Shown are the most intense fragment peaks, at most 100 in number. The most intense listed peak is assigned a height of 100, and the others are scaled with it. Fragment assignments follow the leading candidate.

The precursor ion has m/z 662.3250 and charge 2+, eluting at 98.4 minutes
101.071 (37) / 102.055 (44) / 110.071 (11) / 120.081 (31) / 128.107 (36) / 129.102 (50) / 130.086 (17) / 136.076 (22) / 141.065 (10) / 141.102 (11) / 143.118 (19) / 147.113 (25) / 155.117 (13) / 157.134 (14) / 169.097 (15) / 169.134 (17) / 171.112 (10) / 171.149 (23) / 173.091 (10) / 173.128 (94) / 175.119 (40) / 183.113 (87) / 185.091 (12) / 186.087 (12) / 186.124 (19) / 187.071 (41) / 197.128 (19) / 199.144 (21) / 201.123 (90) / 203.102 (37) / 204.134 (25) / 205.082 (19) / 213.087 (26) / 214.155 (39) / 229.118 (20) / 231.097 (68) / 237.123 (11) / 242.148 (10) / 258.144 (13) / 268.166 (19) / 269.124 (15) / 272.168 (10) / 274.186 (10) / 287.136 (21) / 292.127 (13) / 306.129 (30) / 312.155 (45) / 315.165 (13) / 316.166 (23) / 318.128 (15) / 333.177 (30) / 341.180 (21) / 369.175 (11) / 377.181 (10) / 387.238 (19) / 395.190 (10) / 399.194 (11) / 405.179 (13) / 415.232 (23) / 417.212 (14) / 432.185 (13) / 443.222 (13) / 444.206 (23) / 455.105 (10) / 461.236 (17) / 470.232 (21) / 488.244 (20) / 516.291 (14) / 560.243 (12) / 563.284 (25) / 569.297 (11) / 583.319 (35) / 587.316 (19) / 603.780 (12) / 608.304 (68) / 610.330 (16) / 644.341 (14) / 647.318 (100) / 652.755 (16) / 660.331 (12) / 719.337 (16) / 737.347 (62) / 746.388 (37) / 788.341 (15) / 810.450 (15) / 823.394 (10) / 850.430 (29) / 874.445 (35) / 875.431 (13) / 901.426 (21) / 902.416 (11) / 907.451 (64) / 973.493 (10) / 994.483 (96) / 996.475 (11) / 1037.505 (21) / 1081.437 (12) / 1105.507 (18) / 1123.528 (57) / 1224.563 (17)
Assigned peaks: y1 +K 147.113, y2 +E(cam) 333.177, y3 +Q 461.236, y4 +F 608.304, y5 +E 737.347, y5^2 369.175, y6 +L 850.430, y7 +G 907.451, y8 +S 994.483, y9 +E 1123.528, y10 +T 1224.563, b2 +VT 201.123, y1-H2O 129.102, y1-NH3 130.086, y2-H2O 315.165, y3-H2O 443.222, y3-NH3 444.206, y5-H2O 719.337, y9-H2O 1105.507, y10-H2O^2 603.780, b2-H2O 183.113, b3-H2O 312.155, b6-H2O 569.297, a2 173.128, internal SGL 258.144, internal TES 318.128, internal EFQ 405.179, immonium Q 101.071, immonium E 102.055, immonium F 120.081
Peptide: VTESGLEFQE(cam)K - moderate

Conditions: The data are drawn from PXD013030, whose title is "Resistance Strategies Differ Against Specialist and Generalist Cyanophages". Recorded for this sample: organism: Synechococcus; treatment: cyanophage infection. Cleavage enzyme: trypsin. The peptide ions were fragmented by HCD; the mass spectrometer was Q Exactive.